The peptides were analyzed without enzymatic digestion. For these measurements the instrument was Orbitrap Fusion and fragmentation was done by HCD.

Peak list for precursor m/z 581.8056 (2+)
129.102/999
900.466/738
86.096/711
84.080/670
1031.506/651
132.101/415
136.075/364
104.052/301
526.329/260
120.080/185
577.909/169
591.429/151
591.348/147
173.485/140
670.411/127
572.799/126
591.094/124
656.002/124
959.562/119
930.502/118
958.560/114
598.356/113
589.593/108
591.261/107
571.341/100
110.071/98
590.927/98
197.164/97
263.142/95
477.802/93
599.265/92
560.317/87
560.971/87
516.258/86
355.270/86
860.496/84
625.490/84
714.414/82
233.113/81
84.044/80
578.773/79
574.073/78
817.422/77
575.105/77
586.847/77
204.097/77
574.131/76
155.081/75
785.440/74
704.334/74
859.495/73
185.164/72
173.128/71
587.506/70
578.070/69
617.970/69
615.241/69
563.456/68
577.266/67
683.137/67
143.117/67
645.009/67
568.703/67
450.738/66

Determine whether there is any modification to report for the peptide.
Nope.

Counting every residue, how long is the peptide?
Number of residues: 10.

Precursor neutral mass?
Mass (neutral) 1161.597 Da, computed as (m/z − 1.00728) × 2.

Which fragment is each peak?
imm K-NH3 at 84.080, imm L/I at 86.096, imm M at 104.052, y1 at 132.101, y2 at 263.142, b3 at 355.270, b8²⁺ at 450.738, b9²⁺ at 516.258, b5 at 571.341, p-H2O²⁺ at 572.799, b6 at 670.411, b7 at 785.440, b8 at 900.466, b9 at 1031.506

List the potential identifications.
KLLDTVDDML (prob. 99%)

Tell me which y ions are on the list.
y1 and y2.